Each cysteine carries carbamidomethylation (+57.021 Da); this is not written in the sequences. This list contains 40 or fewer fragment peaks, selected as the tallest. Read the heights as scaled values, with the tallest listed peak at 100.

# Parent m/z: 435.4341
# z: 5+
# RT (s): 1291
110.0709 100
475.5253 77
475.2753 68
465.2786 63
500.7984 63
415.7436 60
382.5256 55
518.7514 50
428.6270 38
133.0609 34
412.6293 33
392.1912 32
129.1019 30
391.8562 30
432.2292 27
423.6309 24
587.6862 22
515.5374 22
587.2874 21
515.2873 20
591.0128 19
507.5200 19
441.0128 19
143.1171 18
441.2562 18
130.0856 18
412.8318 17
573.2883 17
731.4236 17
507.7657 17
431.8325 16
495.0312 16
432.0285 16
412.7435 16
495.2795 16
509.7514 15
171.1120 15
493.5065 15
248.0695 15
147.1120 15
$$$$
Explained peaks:
  147.1120 y1
  731.4236 y7
  415.7436 y8^2+
  465.2786 y9^2+
  500.7984 y10^2+
  441.2562 y13^3+
  587.6862 y17^3+
  518.7514 b9^2+
  587.2874 b10^2+
  391.8562 b10^3+
  129.1019 y1-H2O
  130.0856 y1-NH3
  509.7514 b9-H2O^2+
  248.0695 a2
  431.8325 precursor-H2O^5+
  432.0285 precursor-NH3^5+
  143.1171 internal AV-CO
  171.1120 internal AV
  110.0709 H immonium
  392.1912 b10^3+ 13C
  432.2292 precursor-NH3^5+ 13C
Best hit: DCHLARVPSHAVVARSVNGK
Est. probability: 90%
Modified residues: only the fixed ones; Intensity explained: 55%; Bonds covered: 8 of 19; Taxon: Homo sapiens

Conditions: The sample under study is from Homo sapiens. Cleavage enzyme: trypsin. Precursors were fragmented using HCD.